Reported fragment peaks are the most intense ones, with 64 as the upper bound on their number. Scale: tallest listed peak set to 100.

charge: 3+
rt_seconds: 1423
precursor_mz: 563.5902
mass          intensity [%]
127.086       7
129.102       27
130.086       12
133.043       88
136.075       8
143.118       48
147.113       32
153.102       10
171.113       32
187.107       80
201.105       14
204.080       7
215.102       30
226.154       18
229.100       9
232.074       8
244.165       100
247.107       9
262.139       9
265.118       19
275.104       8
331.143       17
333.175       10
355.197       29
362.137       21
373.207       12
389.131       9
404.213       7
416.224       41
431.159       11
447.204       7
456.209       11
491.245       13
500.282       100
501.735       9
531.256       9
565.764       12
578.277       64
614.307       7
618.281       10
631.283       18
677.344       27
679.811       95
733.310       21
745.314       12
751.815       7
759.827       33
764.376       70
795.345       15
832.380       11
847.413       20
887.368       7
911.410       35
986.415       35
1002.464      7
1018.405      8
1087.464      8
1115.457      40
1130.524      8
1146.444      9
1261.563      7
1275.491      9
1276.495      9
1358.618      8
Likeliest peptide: VAC[Carbamidomethyl]PMQTRPC[Carbamidomethyl]DEPK (0.99)
PTMs: carbamidomethylation on C3 and carbamidomethylation on C10
Precursor error: +0.4 ppm
Explained intensity: 53%
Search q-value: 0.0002
Source protein: Flavin-containing monooxygenase (LOC115592073, A0A671V0K1)
Species: Sparus aurata
Observed mass: 1687.749 Da
Order not shown by the fragments: T7-R8, P9-D11
Interpreted peaks: y1 147.113, y2 244.165, y3 373.207, y3 2+ 187.107, y6 745.314, y8 1002.464, y8 2+ 501.735, y9 1130.524, y9 2+ 565.764, y10 1261.563, y10 2+ 631.283, y11 1358.618, y11 2+ 679.811, y12 2+ 759.827, y13 2+ 795.345, b2 171.113, b3 331.143, y1-H2O 129.102, y1-NH3 130.086, y2-H2O 226.154, y3-H2O 355.197, b2-H2O 153.102, a2 143.118, internal PM-CO 201.105, internal AC[Carbamidomethyl]-CO 204.080, internal PM 229.100, internal AC[Carbamidomethyl] 232.074, internal C[Carbamidomethyl]PM 389.131, internal PMQTR 614.307, C(cam) immonium 133.043

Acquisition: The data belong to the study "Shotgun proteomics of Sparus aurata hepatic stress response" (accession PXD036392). Sample origin: Sparus aurata. Conditions of this sample: material: liver; trial: net handling; time: 45 days. Proteins were proteolysed with trypsin. Recorded on Q Exactive.